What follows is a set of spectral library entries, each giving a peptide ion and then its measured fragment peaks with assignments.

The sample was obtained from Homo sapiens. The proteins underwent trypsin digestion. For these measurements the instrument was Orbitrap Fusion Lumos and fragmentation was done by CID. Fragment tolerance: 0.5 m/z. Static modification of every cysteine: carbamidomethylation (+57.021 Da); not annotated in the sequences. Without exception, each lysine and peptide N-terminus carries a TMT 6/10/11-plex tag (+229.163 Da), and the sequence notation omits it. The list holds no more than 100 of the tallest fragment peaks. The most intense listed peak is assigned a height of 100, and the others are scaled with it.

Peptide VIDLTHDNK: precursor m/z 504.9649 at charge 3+
230.2 11
239.1 2
253.1 8
281.1 2
283.2 2
301.2 2
313.3 2
329.2 4 b1+
338.3 2
349.2 2
352.2 2
354.1 2
363.0 10
371.2 2
371.8 97 y4++
376.3 16 y1+
377.3 4
385.7 2
386.4 2
395.9 2
405.2 3
413.4 4
417.0 1
418.8 3
422.2 14 y5++
422.9 2
423.9 3
431.9 4
432.8 6
439.3 3
440.8 11
442.4 2 b2+
445.9 21 b6-H2O++
447.7 2
452.6 2
454.9 25 b6++
456.2 2
457.0 2
459.4 2
461.3 3
463.7 3
465.3 3
467.3 4
470.0 18 y6-H2O++
473.4 6
474.4 2
476.3 4
478.1 4
478.9 100 y6++
479.9 4
481.2 3
483.4 2
484.4 18
485.3 1
487.2 6
489.2 9
490.4 79 y2+
491.3 6 y2+ isotope
493.2 13
494.0 2
496.2 5
499.1 56 p-H2O+++
512.4 13 b7++
521.0 2
536.4 2
555.4 3
556.4 2
557.4 100 b3+
558.4 10 b3+ isotope
560.4 2
569.7 24 b8++
578.4 8
584.4 3
587.3 3
588.4 4
591.1 2
592.9 4 y8++
604.5 3
605.4 92 y3+
606.4 10 y3+ isotope
614.9 2
620.4 2
621.2 2
634.2 1
642.4 4
669.2 2
670.5 31 b4+
671.5 3 b4+ isotope
678.1 16
679.2 10
680.0 8
727.5 11
728.4 2
742.4 13 y4+
743.5 3 y4+ isotope
753.5 21 b5-H2O+
754.5 4 b5-H2O+ isotope
770.8 2
771.6 65 b5+
772.5 10 b5+ isotope
Confidence: high

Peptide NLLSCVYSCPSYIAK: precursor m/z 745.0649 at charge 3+
330.2 5
348.2 3
376.3 34 y1+
377.3 6 y1+ isotope
393.2 3
400.4 3
413.4 7
433.2 2
445.2 6
446.2 4
447.4 82 y2+
448.3 19 y2+ isotope
454.5 42 y6++
457.3 2 b2+
458.9 15 b6++
461.3 4
490.3 2
532.3 4
534.6 14 y7++
540.5 43 b7++
559.3 3
560.5 60 y3+
561.4 23 y3+ isotope
570.4 11 b3+
571.4 4 b3+ isotope
575.1 10 b8-H2O++
577.6 9
578.4 6
583.7 13 b8++
584.4 9
592.7 4
609.3 4
609.9 5
655.2 25 b9-H2O++
655.9 3
657.5 7 b4+
658.5 4 b4+ isotope
659.6 9 y9++
664.1 9 b9++
667.1 5
672.4 2
700.9 3
708.2 3
709.2 11 y10++
710.2 2
712.5 4
713.1 4
715.6 2
719.5 3
721.7 3
722.6 2
723.5 13 y4+
724.5 7 y4+ isotope
725.5 3
727.4 6
729.7 3
733.5 9
736.6 5
779.4 3
810.6 4 y5+
811.5 2 y5+ isotope
814.8 5
815.5 2
817.5 4 b5+
818.4 3 b5+ isotope
819.7 4
820.6 3
828.9 100
837.9 18 b12++
868.5 2
871.5 2
880.5 2
885.5 8
889.6 4
890.5 3
893.9 15 b13++
894.6 98
907.6 53 y6+
908.6 41
909.6 4
916.6 27 b6+
917.6 20 b6+ isotope
921.2 6
923.6 2
930.0 48
931.0 2
1023.4 3
1067.6 5 y7+
1068.6 5
1079.7 19 b7+
1080.6 19
1081.6 2
1114.5 3
1154.7 3 y8+
1155.7 4
1166.7 8 b8+
1167.7 10
1326.7 22 b9+
1327.7 38
1328.8 4
Confidence: high

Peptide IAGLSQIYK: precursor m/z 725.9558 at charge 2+
230.3 35
315.3 21 a1+
342.3 4
343.3 34 b1+
376.3 36 y1+
386.4 5 a2+
393.3 5
414.4 30 b2+
471.4 34 b3+
473.3 4
503.2 3
504.2 6
506.4 8
534.3 9
538.5 4
539.4 68 y2+
556.5 15 a4+
574.4 6
575.4 7
576.4 5
584.4 41 b4+
592.2 15
602.7 5
607.6 5
610.8 5
621.5 4
630.4 4
635.5 8 y3-NH3+
639.3 4
641.4 3
643.4 6
647.5 5
652.5 34 y3+
653.5 5
659.5 4
660.5 4
671.5 29 b5+
673.4 3
674.4 7
675.5 4
677.1 4
684.8 4
687.5 6
688.4 6
689.8 11
693.2 9
694.0 33
695.2 6
696.2 5
698.5 3
699.4 3
703.2 7
704.3 10
705.5 4
708.1 21
709.4 10
710.8 7
711.9 3
714.0 7
715.0 7
717.1 73 p-H2O++
718.3 3
762.5 4 y4-H2O+
763.6 5 y4-NH3+
771.5 4 a6+
780.5 23 y4+
781.5 14
799.6 36 b6+
800.7 10 b6+ isotope
801.7 20
808.4 6
812.5 4
813.5 8
836.2 3
867.6 64 y5+
868.6 8 y5+ isotope
884.7 5 a7+
892.1 4
899.6 6
900.6 11
912.7 50 b7+
913.7 4 b7+ isotope
945.6 15
980.7 16 y6+
1037.7 56 y7+
1038.6 4 y7+ isotope
1058.6 3 b8-NH3+
1075.8 30 b8+
1076.7 4 b8+ isotope
1093.7 6
1108.7 100 y8+
1109.8 6 y8+ isotope
1221.8 23
1275.8 6
1278.8 4
1292.9 44
1293.8 48
1294.8 17
1295.9 26
1296.8 28
Confidence: high